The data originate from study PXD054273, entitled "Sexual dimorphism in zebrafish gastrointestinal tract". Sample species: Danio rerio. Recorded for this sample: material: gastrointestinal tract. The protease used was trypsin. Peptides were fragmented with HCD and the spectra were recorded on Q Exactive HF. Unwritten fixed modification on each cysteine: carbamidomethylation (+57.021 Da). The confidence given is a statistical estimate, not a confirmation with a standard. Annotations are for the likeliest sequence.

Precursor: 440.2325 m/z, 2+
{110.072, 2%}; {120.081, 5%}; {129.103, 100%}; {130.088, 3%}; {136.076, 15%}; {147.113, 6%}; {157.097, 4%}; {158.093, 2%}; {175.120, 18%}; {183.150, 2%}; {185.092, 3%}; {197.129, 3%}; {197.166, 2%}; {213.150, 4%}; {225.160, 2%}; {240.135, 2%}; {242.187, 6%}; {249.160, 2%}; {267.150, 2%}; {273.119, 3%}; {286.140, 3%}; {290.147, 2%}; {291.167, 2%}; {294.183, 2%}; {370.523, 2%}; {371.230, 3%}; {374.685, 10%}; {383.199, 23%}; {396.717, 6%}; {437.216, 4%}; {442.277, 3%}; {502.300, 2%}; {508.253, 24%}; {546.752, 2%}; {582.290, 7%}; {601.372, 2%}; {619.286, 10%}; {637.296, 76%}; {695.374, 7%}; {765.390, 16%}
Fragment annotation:
- y_1-H2O, 129.10
- y_1-NH3, 130.09
- imm(Y), 136.08
- y_1, 147.11
- a_2, 157.10
- b_2, 185.09
- y_3, 291.17
- y_7 2+, 396.72
- y_5, 582.29
- y_6, 695.37
Peptide: SPLYQGSK
Confidence: fairly high
Molecular formula: C39H62N10O13; Calculated monoisotopic mass: 878.4498 Da; Explained intensity: 39%; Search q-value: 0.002; Observed mass: 878.450 Da; Termini: one end was not made by the enzyme; Stretches of unproven order: Y4-Q5, G6-S7